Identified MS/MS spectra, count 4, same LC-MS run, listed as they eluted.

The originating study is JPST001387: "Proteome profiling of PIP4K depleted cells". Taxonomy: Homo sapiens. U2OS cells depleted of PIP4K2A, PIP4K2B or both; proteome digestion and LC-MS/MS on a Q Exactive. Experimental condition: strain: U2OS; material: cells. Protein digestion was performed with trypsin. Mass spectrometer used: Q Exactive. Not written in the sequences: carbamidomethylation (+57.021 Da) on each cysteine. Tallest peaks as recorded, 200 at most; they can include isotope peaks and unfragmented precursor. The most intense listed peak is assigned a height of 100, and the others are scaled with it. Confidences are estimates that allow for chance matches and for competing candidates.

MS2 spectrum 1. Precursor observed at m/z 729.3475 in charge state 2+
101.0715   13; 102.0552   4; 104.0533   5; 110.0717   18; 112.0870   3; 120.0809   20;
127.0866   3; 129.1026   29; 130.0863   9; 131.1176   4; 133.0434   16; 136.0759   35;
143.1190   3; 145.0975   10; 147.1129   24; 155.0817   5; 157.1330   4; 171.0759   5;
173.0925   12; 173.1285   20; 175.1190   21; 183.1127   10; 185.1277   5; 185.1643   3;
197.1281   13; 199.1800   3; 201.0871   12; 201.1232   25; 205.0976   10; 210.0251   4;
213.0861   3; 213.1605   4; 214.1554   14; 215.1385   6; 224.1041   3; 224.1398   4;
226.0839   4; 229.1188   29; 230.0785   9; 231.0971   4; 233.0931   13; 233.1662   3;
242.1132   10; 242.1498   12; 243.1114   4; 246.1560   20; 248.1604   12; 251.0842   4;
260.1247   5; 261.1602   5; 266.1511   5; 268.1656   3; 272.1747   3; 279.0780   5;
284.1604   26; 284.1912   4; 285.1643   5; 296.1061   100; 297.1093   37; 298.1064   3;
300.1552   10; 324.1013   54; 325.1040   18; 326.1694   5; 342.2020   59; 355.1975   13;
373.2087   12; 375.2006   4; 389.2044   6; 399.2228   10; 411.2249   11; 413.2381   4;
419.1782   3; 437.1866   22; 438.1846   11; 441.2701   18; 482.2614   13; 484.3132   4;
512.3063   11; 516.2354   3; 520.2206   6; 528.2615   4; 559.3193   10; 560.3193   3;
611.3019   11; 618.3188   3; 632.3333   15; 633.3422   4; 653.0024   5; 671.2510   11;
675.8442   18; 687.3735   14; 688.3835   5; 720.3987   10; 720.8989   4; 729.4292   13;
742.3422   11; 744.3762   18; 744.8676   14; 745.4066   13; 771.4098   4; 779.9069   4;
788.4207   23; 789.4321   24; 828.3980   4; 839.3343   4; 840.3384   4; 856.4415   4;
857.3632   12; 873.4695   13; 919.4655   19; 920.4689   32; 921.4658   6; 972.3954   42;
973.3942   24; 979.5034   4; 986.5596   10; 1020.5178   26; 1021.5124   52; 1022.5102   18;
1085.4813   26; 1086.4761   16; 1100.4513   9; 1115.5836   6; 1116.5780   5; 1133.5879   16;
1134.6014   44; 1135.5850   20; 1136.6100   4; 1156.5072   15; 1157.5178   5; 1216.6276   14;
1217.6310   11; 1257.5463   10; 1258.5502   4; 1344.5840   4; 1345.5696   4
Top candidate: ISTAIDDMEAYTK [very high, 99%]
Assignments: 972.40 -> y8, 136.08 -> immonium Y, 129.10 -> y1-H2O, 284.16 -> b3-H2O, 1085.48 -> y9, 201.12 -> b2, 147.11 -> y1, 973.39 -> y8 13C, 173.13 -> a2, 1086.48 -> y9 13C, 1156.51 -> y10, 355.20 -> b4-H2O, 482.26 -> y4, 373.21 -> b4, 248.16 -> y2, 857.36 -> y7, 611.30 -> y5, 411.22 -> y3, 742.34 -> y6, 183.11 -> b2-H2O, 300.16 -> int(AID), 242.11 -> int(STA-H2O), 1257.55 -> y11, 130.09 -> y1-NH3, 260.12 -> int(STA), 285.16 -> b3-H2O 13C, 1157.52 -> y10 13C, 104.05 -> immonium M, 102.06 -> immonium E, 1258.55 -> y11 13C, 1344.58 -> y12

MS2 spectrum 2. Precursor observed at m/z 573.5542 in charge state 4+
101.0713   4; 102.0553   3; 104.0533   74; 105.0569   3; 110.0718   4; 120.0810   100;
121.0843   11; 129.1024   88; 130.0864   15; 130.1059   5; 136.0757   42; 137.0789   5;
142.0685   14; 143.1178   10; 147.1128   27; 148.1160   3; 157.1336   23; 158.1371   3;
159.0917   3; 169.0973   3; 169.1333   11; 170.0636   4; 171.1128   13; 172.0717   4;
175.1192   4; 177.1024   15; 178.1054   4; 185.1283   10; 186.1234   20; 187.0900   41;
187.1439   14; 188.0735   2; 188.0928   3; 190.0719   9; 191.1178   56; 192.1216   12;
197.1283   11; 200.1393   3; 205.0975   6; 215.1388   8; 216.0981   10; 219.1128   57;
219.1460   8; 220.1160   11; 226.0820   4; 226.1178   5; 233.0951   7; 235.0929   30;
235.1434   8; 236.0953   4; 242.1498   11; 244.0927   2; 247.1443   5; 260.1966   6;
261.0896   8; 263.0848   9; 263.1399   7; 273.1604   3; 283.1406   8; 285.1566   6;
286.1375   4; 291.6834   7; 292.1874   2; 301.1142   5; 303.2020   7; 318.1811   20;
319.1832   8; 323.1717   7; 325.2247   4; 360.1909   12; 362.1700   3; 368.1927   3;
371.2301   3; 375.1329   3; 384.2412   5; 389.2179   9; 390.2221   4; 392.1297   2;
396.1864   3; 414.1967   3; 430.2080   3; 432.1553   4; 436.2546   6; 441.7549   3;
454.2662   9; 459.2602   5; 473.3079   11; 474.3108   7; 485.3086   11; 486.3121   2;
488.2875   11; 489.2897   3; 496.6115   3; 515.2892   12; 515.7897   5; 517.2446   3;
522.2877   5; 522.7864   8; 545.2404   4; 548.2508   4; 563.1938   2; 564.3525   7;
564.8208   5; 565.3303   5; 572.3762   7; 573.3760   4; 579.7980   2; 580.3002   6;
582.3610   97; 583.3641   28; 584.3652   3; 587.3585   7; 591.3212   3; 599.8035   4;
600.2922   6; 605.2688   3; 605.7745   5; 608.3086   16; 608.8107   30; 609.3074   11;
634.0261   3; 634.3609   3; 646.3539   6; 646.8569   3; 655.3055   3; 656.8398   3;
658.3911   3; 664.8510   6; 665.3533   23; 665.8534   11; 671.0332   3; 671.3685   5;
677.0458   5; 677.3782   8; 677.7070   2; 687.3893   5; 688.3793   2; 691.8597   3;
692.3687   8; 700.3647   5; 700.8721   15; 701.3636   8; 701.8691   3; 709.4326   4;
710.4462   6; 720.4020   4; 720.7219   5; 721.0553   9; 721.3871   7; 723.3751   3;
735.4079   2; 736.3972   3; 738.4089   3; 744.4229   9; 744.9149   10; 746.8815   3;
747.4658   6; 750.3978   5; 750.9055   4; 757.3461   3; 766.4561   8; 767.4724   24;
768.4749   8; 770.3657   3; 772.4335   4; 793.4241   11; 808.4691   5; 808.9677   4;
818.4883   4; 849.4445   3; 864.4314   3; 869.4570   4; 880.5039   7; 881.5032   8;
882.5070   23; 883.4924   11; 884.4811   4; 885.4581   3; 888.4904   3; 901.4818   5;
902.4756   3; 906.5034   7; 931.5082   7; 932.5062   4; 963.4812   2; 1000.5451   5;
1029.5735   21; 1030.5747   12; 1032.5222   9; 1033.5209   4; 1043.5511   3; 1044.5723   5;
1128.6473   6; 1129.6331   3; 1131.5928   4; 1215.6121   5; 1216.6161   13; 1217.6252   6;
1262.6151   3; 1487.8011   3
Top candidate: MMENGIKPVYVFDGKPPQLK [very high, 99%]
Assignments: 120.08 -> immonium F, 582.36 -> y5, 129.10 -> y1-H2O, 104.05 -> immonium M, 136.08 -> immonium Y, 235.09 -> a2, 583.36 -> y5 13C, 147.11 -> y1, 767.47 -> y7, 882.51 -> y8, 1029.57 -> y9, 130.09 -> y1-NH3, 1030.57 -> y9 13C, 360.19 -> int(PVY), 515.29 -> y9^2, 121.08 -> immonium F 13C, 485.31 -> y4, 488.29 -> int(KPVY), 263.08 -> b2, 744.42 -> y13^2, 721.06 -> y19^3 13C, 768.47 -> y7 13C, 677.38 -> y18^3 13C, 291.68 -> y5^2, 323.17 -> int(PPQ), 721.39 -> y19^3 13C2, 436.25 -> int(PPQL), 710.45 -> y6, 285.16 -> int(NGI), 646.35 -> y11^2, 260.20 -> y2, 1128.65 -> y10, 564.82 -> y10^2, 459.26 -> int(PVYV), 720.72 -> y19^3, 808.47 -> y14^2, 565.33 -> y5-NH3, 677.05 -> y18^3, 301.11 -> int(ENG), 137.08 -> immonium Y 13C, 515.79 -> y9^2 13C, 130.11 -> y1-H2O 13C, 384.24 -> y7^2, 101.07 -> immonium Q, 432.16 -> int(MENG), 325.22 -> int(KPV), 808.97 -> y14^2 13C, 236.10 -> a2 13C, 441.75 -> y8^2, 489.29 -> int(KPVY) 13C, 496.61 -> y13^3, 634.03 -> y17^3, 105.06 -> immonium M 13C, 646.86 -> y11^2 13C, 371.23 -> y3-NH3, 584.37 -> y5 13C2, 148.12 -> y1 13C, 362.17 -> int(VFD), 102.06 -> immonium E, 634.36 -> y17^3 13C, 414.20 -> int(ENGI), 375.13 -> int(MEN), 1262.62 -> b11, 292.19 -> y5^2 13C, 677.71 -> y18^3 13C2, 563.19 -> b5, 486.31 -> y4 13C, 735.41 -> y13-H2O^2, 392.13 -> b3

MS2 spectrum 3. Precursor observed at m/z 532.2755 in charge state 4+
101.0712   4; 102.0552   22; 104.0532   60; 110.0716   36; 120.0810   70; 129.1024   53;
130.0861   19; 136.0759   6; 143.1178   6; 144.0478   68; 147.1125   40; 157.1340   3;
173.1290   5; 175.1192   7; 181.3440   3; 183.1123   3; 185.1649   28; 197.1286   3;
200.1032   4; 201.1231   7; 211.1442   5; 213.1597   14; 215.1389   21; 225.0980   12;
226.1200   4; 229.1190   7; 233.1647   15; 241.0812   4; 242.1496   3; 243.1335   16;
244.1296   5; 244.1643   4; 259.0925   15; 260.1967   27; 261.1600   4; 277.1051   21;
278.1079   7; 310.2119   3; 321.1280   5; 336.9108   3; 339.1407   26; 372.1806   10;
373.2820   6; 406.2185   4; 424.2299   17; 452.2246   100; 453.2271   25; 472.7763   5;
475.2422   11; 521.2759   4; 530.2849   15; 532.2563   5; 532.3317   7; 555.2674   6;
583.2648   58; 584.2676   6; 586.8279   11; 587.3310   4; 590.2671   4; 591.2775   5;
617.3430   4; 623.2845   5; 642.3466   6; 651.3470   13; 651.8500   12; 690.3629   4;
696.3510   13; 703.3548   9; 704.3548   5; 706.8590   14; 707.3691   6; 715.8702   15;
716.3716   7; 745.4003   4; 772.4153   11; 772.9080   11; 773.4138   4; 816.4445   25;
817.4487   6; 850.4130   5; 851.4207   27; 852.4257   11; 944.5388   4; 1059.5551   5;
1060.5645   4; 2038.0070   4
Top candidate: HSNLMLEELDKAQEDILK [very high, 99%]
Assignments: 452.22 -> b4, 104.05 -> immonium M, 583.26 -> b5, 129.10 -> y1-H2O, 147.11 -> y1, 110.07 -> immonium H, 260.20 -> y2, 339.14 -> b3, 816.44 -> y7, 453.23 -> b4 13C, 102.06 -> immonium E, 215.14 -> int(LE-CO), 130.09 -> y1-NH3, 424.23 -> a4, 243.13 -> int(LE), 530.28 -> y9^2, 259.09 -> int(EE), 715.87 -> y12^2, 706.86 -> y12-H2O^2, 696.35 -> b6, 651.35 -> y11^2, 651.85 -> y11^2 13C, 225.10 -> b2, 772.42 -> y13^2, 586.83 -> y10^2, 716.37 -> y12^2 13C, 201.12 -> int(LD-CO), 229.12 -> int(LD), 642.35 -> y11-H2O^2, 555.27 -> a5, 584.27 -> b5 13C, 817.45 -> y7 13C, 373.28 -> y3, 244.13 -> int(DK), 1059.56 -> y9, 321.13 -> b3-H2O, 472.78 -> y8^2, 587.33 -> y10^2 13C, 745.40 -> y6, 1060.56 -> y9 13C, 944.54 -> y8, 101.07 -> immonium Q, 617.34 -> y5, 521.28 -> y9-H2O^2, 241.08 -> int(EE-H2O), 200.10 -> int(AQ)

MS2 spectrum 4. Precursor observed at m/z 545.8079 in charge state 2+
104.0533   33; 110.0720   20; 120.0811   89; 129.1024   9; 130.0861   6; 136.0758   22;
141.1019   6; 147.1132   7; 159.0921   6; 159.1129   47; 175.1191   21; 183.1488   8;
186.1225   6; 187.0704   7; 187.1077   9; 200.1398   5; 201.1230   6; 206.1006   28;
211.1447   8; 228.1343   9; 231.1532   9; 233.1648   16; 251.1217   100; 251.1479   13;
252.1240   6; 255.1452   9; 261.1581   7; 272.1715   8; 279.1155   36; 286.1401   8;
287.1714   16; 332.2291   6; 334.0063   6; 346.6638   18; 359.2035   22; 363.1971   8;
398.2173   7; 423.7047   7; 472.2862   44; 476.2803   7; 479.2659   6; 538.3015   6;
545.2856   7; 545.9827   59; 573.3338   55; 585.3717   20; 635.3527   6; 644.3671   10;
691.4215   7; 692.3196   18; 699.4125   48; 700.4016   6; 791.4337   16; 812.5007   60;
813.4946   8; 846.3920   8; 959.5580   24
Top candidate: MFLNLLSPR [very high, 99%]
Assignments: 251.12 -> a2, 120.08 -> immonium F, 812.50 -> y7, 699.41 -> y6, 472.29 -> y4, 279.12 -> b2, 104.05 -> immonium M, 959.56 -> y8, 359.20 -> y3, 175.12 -> y1, 585.37 -> y5, 233.16 -> int(FL-CO), 228.13 -> y4-NH3^2, 255.15 -> y2-NH3, 272.17 -> y2, 261.16 -> int(FL), 252.12 -> a2 13C, 201.12 -> int(LS)